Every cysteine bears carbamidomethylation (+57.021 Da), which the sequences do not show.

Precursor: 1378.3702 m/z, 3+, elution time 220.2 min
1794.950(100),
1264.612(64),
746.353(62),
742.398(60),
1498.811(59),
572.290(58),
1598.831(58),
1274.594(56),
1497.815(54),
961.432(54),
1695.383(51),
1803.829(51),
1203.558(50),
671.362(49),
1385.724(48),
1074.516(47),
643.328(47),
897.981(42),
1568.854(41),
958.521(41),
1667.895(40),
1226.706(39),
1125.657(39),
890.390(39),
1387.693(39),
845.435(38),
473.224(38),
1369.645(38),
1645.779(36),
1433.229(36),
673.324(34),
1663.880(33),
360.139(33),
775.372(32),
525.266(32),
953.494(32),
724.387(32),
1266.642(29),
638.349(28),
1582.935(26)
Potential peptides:
* TEEIVVAPGQLEPVGSVQDIQM[+15.9949]PVGGVADQILVQEGDAVK via the M+2 peak, uncertain, 55%
* TEEIVVAPGQLEPVGSVQ[+0.9840]DIQM[+15.9949]PVGGVADQILVQEGDAVK via the M+1 peak, outside chance, 15%
* TEEIVVAPGQLEPVGSVQDIQ[+0.9840]M[+15.9949]PVGGVADQILVQEGDAVK via the M+1 peak, outside chance, 10%
* something unlisted, outside chance, 20%
Measured neutral mass: 4132.089 Da (M+2 peak)
What each peak is, taking the likeliest candidate:
746.35  y7
845.44  y8
958.52  y9
1385.72  y13
1598.83  y16
1794.95  y18
897.98  y18 2+
1433.23  y28 2+
1695.38  y33 2+
360.14  b3
473.22  b4
572.29  b5
671.36  b6
742.40  b7
1266.64  b12
724.39  b7-H2O
525.27  PGQLE internal

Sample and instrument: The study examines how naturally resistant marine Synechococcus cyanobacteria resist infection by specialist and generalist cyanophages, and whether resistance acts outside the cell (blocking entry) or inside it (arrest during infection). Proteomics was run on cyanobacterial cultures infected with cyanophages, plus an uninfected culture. Sample conditions: organism: Synechococcus; treatment: uninfected. Digestion protease: trypsin. Instrument and fragmentation method: Q Exactive, HCD.